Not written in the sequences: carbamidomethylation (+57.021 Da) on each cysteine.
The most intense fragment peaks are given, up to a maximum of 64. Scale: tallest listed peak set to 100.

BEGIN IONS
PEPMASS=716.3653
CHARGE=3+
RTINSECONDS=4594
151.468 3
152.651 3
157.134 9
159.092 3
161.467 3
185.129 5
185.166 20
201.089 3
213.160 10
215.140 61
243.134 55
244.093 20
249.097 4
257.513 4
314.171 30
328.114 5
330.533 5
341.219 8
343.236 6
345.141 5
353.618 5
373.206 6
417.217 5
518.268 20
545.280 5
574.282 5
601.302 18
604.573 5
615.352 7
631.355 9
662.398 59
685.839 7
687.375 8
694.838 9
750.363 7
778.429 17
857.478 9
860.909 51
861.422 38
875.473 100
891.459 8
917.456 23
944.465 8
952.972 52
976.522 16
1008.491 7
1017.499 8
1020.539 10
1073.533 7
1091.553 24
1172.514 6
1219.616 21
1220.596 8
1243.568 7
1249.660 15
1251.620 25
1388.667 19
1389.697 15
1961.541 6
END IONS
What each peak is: 215.140 -> a2, 662.398 -> y5, 243.134 -> b2, 952.972 -> y16^2, 860.909 -> y14^2, 314.171 -> b3, 1251.620 -> y10, 917.456 -> y15^2, 1388.667 -> y11, 157.134 -> AL-CO internal, 631.355 -> b6, 694.838 -> y11^2, 891.459 -> y7, 944.465 -> y16-NH3^2, 1017.499 -> y17^2, 685.839 -> b12^2, 1008.491 -> y17-H2O^2, 750.363 -> y12-NH3^2, 343.236 -> y3, 574.282 -> y9-NH3^2, 185.129 -> AL internal, 201.089 -> EA internal
Call: LEALGFQHSCINDYRPVK (0.99)
PTMs: only the fixed ones; Precursor mass error: +5.2 ppm; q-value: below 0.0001; Species: Mus musculus; Neutral mass: 2146.074 Da
Likely co-fragmented peptide: LVQDTPFLTGQGR, 2+, precursor 716.39. Ions: 213.160 -> b2, 341.219 -> b3, 417.217 -> y4, 518.268 -> y5, 875.473 -> y8, 976.522 -> y9, 1091.553 -> y10

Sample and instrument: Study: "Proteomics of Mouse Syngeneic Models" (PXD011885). organism=Mus musculus. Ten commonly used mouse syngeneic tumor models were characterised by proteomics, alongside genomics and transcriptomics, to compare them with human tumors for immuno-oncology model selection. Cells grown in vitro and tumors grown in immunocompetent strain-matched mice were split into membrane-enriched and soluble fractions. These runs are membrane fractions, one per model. The sample: strain: RENCA; tumor type: renal cancer; extract: membrane-enriched fraction. Proteolytic enzyme: trypsin. Fragment spectra were generated by HCD and measured on Q Exactive.